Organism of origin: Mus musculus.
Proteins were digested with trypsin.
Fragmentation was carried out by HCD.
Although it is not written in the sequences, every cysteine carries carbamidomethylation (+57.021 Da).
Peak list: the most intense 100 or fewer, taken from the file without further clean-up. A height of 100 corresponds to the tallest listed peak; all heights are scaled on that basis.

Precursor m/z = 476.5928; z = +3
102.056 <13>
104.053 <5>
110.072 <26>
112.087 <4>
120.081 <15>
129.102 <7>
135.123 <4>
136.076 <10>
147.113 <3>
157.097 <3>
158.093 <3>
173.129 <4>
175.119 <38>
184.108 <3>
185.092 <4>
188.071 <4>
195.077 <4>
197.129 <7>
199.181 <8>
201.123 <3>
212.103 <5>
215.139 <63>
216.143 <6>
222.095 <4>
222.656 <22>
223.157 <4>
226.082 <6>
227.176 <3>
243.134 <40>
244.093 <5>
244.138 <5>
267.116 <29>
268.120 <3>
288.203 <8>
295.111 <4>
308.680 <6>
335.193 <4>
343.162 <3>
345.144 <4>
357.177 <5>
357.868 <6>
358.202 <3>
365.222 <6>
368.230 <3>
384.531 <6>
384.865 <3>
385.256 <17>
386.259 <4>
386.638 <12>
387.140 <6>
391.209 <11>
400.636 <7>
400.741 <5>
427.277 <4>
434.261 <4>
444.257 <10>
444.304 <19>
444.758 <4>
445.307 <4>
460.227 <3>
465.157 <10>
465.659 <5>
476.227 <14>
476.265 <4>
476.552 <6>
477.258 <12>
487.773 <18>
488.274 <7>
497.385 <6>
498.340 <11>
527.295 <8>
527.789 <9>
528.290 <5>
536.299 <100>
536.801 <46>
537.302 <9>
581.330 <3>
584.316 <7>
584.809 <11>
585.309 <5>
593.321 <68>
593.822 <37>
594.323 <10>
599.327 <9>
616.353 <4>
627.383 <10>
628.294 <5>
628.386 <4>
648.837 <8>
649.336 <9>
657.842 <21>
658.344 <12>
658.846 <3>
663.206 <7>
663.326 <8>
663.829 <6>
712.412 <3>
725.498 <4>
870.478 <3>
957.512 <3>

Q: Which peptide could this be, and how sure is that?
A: LENPSSALGDIRR [very high, 99%]

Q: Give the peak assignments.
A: 102.056 = imm. E; 112.087 = imm. R-NH3; 157.097 = internal-PS-CO; 158.093 = y1-NH3+; 175.119 = y1+; 184.108 = internal-NP-CO; 185.092 = internal-PS; 212.103 = internal-NP; 215.139 = a2+; 216.143 = a2+ 13C; 222.656 = y3++; 223.157 = y3++ 13C; 226.082 = internal-EN-H2O; 243.134 = b2+; 244.093 = internal-EN; 244.138 = b2+ 13C; 308.680 = y5++; 343.162 = internal-PSSA; 357.177 = b3+; 357.868 = y10+++; 358.202 = y10+++ 13C; 365.222 = y6++; 400.741 = y7++; 427.277 = y3-NH3+; 444.257 = y8++; 444.304 = y3+; 444.758 = y8++ 13C; 445.307 = y3+ 13C; 487.773 = y9++; 488.274 = y9++ 13C; 527.295 = y10-H2O++; 527.789 = y10-NH3++; 528.290 = y10-NH3++ 13C; 536.299 = y10++; 536.801 = y10++ 13C; 537.302 = y10++ 13C2; 584.316 = y11-H2O++; 584.809 = y11-NH3++; 585.309 = y11-NH3++ 13C; 593.321 = y11++; 593.822 = y11++ 13C; 594.323 = y11++ 13C2; 599.327 = y5-NH3+; 616.353 = y5+; 628.294 = b6+; 648.837 = y12-H2O++; 649.336 = y12-H2O++ 13C; 657.842 = y12++; 658.344 = y12++ 13C; 658.846 = y12++ 13C2; 712.412 = y6-NH3+; 870.478 = y8-NH3+; 957.512 = y9-NH3+